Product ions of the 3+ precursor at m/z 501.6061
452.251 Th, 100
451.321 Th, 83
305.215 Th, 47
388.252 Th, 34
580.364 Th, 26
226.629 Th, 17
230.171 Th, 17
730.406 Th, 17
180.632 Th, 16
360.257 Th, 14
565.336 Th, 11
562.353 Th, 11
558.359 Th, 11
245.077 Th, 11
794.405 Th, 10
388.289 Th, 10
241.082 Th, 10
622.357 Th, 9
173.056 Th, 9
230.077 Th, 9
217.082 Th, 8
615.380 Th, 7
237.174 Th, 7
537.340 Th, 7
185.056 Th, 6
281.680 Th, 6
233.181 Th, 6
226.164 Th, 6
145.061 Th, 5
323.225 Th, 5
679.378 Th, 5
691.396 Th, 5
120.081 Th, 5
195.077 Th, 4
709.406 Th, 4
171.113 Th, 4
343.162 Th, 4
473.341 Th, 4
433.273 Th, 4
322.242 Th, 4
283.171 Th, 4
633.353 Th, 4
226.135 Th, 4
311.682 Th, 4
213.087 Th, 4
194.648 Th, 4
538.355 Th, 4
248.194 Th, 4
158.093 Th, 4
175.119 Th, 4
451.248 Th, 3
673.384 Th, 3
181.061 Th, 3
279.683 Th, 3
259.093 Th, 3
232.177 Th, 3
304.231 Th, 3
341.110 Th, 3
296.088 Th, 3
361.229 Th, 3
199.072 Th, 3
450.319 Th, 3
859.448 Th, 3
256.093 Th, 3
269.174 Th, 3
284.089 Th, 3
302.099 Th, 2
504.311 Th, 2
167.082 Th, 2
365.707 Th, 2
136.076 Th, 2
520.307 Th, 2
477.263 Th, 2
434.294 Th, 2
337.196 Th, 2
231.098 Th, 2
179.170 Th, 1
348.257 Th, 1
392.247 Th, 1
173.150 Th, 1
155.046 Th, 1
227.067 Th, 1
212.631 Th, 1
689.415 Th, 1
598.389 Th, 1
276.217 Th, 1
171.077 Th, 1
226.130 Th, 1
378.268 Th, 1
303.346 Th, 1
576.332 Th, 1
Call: (+304.21)-M(+15.99)LGGDEEK(+304.21) (near certain, 99%)
Modifications: a TMTpro tag on the N-terminus, oxidation on M1 and a TMTpro tag on K8
Elemental formula: C51[13C]14H109N11[15N]4O22S
Monoisotopic mass: 1501.7943 Da
Error: +1.4 ppm
Protein: Complexin-1 (Cplx1, P63041)
Residues: 19-26
Measured neutral mass: 1501.796 Da
Residues the ladder does not order: none
Annotated peaks:
145.061  int(GD-CO)
171.113  int(LG)
173.056  int(GD)
217.082  int(DE-CO)
226.164  y1 2+
227.067  int(DE-H2O)
230.077  int(GGD)
231.098  int(EE-CO)
241.082  int(EE-H2O)
245.077  int(DE)
259.093  int(EE)
281.680  y2-H2O 2+
284.089  int(GDE-H2O)
302.099  int(GDE)
305.215  intact tag
343.162  int(LGGD)
434.294  y1-NH3
451.321  y1
452.251  b1
537.340  a2
558.359  b3-CH4SO
562.353  y2-H2O
565.336  b2
580.364  y2
615.380  b4-CH4SO
622.357  b3
679.378  b4
691.396  y3-H2O
709.406  y3
730.406  b5-CH4SO
794.405  b5
859.448  b6-CH4SO

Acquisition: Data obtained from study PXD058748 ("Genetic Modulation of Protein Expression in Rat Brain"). Organism of origin: Rattus norvegicus. The digest was prepared with trypsin. MS instrument: Orbitrap Fusion | fragmentation: HCD.